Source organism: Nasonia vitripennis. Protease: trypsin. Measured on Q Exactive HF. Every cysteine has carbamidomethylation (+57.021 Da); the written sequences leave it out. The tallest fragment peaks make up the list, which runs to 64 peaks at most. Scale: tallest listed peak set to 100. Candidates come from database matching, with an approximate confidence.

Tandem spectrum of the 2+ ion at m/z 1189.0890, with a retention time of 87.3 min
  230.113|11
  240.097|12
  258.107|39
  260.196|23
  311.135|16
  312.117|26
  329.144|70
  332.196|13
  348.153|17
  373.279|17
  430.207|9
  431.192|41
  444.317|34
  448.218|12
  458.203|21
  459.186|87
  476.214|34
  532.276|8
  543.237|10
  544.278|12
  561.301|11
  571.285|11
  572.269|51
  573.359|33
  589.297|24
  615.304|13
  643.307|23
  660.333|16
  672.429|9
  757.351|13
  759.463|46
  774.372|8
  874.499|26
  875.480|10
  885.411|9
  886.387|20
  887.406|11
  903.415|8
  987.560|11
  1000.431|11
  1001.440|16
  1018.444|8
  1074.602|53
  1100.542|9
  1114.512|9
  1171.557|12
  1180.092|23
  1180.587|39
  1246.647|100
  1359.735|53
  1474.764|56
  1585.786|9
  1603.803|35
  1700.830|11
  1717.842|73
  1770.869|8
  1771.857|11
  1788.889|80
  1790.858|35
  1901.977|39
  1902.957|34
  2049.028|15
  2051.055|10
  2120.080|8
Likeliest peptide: QEAFLANEDLGDSLDSVEALIK
Probability correct: 99%
Theoretical neutral mass: 2376.1697 Da | Mass error: -2.6 ppm | Intensity explained: 84% | Cleavages seen: 17 of 21 | Residues the ladder does not order: Q1-E2, G11-D12, L14-D15, I21-K22
Peak labels:
a(2) 230.113
b(2)-H2O 240.097
b(2) 258.107
y(2) 260.196
b(3)-H2O 311.135
b(3)-NH3 312.117
b(3) 329.144
internal AFL 332.196
internal EAF 348.153
y(3) 373.279
y(4) 444.317
a(4) 448.218
b(4)-H2O 458.203
b(4)-NH3 459.186
b(4) 476.214
a(5) 561.301
b(5)-H2O 571.285
b(5)-NH3 572.269
y(5) 573.359
b(5) 589.297
b(6)-NH3 643.307
b(6) 660.333
y(6) 672.429
b(7)-NH3 757.351
y(7) 759.463
b(7) 774.372
b(8)-H2O 885.411
b(8)-NH3 886.387
b(8) 903.415
y(9) 987.560
b(9)-H2O 1000.431
b(9) 1018.444
y(10) 1074.602
b(10)-NH3 1114.512
precursor-H2O^2+ 1180.092
precursor-NH3^2+ 1180.587
y(12) 1246.647
y(13) 1359.735
y(14) 1474.764
y(15)-H2O 1585.786
y(15) 1603.803
y(16)-NH3 1700.830
y(16) 1717.842
y(17)-H2O 1770.869
y(17)-NH3 1771.857
y(17) 1788.889
y(18) 1901.977
y(19) 2049.028
y(20) 2120.080